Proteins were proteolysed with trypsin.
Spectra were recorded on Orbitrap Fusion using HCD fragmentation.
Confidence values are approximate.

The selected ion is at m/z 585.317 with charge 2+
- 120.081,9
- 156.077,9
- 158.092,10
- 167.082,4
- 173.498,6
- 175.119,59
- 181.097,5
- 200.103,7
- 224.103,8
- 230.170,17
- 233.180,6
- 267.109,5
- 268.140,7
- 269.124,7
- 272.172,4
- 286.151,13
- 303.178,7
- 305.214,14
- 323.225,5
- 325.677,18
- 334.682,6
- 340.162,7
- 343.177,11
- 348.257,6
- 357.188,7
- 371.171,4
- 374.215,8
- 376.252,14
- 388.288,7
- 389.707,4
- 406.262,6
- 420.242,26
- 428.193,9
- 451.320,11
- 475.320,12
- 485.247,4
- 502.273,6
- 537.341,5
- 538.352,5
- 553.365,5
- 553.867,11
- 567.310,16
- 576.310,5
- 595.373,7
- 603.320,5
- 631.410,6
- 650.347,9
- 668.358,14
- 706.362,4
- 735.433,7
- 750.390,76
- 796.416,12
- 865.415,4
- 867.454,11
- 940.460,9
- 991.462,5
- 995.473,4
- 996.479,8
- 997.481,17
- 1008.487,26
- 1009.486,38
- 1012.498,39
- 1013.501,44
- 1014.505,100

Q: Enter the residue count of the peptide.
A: Number of residues: 7.

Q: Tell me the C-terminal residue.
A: Arginine, R.

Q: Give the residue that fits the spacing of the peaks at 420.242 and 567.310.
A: The separation is 147.068, consistent with phenylalanine (F) at residue mass 147.068.

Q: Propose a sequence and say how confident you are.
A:
1. [TMTpro]-DFTQAQR - 99%

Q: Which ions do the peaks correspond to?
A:
120.081: immonium F
158.092: y1-NH3
175.119: y1
286.151: y2-NH3
303.178: y2
305.214: tag ion
357.188: y3-NH3
374.215: y3
420.242: b1
485.247: y4-NH3
502.273: y4
567.310: b2
576.310: parent-H2O^2
603.320: y5
650.347: b3-H2O
668.358: b3
750.390: y6
796.416: b4
867.454: b5

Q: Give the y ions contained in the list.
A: y1, y2, y3, y4, y5 and y6.